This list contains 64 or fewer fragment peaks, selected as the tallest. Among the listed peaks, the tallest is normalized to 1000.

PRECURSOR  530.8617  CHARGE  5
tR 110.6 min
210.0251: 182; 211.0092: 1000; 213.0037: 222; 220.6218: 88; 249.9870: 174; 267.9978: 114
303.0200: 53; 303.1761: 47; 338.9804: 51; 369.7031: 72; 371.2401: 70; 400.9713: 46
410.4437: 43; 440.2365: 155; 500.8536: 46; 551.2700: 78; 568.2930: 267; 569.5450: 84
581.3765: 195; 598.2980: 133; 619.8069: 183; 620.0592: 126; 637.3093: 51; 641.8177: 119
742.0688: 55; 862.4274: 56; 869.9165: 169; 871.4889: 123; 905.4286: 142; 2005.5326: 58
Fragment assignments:
220.62 → y3 2+
303.18 → y2
369.70 → y6 2+
440.24 → y3
551.27 → y4-NH3
568.29 → y4
Leading candidate: SSSDAIREEMHRLVEGDAVQHQR 60%

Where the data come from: Species listed for the study: Leishmania tarentolae and Trypanosoma cruzi cruzi. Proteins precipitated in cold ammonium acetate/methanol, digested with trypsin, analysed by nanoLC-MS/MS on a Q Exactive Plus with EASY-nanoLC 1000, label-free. Peptides were produced with trypsin as the protease.